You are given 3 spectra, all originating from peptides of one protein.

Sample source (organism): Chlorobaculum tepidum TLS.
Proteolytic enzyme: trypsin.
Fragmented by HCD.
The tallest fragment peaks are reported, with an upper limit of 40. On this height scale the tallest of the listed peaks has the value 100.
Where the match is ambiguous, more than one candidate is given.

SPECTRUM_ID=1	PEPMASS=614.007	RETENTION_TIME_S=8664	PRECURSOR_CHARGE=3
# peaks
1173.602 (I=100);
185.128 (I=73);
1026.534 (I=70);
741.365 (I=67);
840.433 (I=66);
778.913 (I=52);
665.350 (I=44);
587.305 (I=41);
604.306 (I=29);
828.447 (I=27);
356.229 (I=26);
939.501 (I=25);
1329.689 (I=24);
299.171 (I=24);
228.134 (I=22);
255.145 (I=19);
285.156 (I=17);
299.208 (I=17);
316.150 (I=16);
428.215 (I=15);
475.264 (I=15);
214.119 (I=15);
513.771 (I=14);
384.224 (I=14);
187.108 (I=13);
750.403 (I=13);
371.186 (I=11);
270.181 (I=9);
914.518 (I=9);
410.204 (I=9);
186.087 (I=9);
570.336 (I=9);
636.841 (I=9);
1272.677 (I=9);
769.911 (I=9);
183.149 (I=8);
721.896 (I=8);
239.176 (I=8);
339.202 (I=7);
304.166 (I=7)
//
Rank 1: LAVGGLGVFSVVHEQATR, probability 0.99
Matched peaks: 185.13 -> b2, 187.11 -> SV internal, 214.12 -> VGG internal, 228.13 -> AVG internal, 270.18 -> LGV internal, 285.16 -> AVGG internal, 304.17 -> GVF internal, 371.19 -> y6++, 475.26 -> y4, 513.77 -> y9++, 587.31 -> y10++, 604.31 -> y5, 636.84 -> y11++, 665.35 -> y12++, 721.90 -> y13++, 741.37 -> y6, 750.40 -> y14++, 769.91 -> y15-H2O++, 778.91 -> y15++, 828.45 -> y16++, 840.43 -> y7, 939.50 -> y8, 1026.53 -> y9, 1173.60 -> y10, 1272.68 -> y11, 1329.69 -> y12

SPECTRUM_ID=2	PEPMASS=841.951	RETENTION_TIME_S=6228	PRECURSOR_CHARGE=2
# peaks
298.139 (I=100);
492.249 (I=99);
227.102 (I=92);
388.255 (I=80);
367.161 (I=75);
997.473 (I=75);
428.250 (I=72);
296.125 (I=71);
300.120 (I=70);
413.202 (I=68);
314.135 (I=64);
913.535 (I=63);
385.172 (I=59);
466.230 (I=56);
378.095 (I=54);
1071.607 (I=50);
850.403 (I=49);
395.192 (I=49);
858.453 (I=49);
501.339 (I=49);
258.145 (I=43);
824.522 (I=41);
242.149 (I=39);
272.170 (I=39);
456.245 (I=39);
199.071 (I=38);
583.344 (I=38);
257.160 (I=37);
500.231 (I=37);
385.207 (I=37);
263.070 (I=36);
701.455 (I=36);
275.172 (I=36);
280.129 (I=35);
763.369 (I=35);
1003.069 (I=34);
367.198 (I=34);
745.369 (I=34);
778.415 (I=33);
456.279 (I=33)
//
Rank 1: APESVQASPDSLILQK, probability 0.99
Matched peaks: 257.16 -> y2-H2O, 258.15 -> y2-NH3, 275.17 -> y2, 280.13 -> b3-H2O, 296.13 -> PES-H2O internal, 298.14 -> b3, 300.12 -> SPD internal, 314.14 -> PES internal, 367.16 -> b4-H2O, 385.17 -> b4, 388.26 -> y3, 413.20 -> PESV internal, 466.23 -> b5-H2O, 501.34 -> y4, 701.46 -> y6, 913.54 -> y8, 1071.61 -> y10
Apparently also in the isolation window: M(+15.99)DDYM(+15.99)FSFETNPR/2 at m/z 842.83, with 263.07 -> b2, 272.17 -> y2, 378.10 -> b3, 763.37 -> y6, 850.40 -> y7, 997.47 -> y8

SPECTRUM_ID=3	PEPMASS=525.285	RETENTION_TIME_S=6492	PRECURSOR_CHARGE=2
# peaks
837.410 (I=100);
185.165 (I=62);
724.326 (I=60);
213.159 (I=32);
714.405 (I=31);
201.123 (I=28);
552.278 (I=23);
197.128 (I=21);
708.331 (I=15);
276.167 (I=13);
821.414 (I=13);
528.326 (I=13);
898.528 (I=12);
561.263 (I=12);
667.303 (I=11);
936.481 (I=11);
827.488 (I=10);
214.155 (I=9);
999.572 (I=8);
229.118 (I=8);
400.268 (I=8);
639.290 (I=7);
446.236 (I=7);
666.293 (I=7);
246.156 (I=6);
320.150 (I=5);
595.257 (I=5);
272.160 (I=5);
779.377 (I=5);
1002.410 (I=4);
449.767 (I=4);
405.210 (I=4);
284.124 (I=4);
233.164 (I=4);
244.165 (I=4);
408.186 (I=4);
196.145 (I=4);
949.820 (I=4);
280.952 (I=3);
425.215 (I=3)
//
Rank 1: LVIGDFETR, probability 0.99
Matched peaks: 185.17 -> a2, 213.16 -> b2, 276.17 -> y2, 405.21 -> y3, 552.28 -> y4, 667.30 -> y5, 724.33 -> y6, 837.41 -> y7, 936.48 -> y8
Apparently also in the isolation window: QINSMTALWQRPK/3 at m/z 524.95, with 244.17 -> y2, 400.27 -> y3, 528.33 -> y4, 714.41 -> y5, 827.49 -> y6, 898.53 -> y7, 999.57 -> y8

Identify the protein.
SPOR domain-containing protein (CT1827, Q8KBG0).

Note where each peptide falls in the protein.
LAVGGLGVFSVVHEQATR (86-103), APESVQASPDSLILQK (284-299), LVIGDFETR (344-352).

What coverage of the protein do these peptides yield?
Of the 387 residues in the protein, the peptides cover 43, or 11%.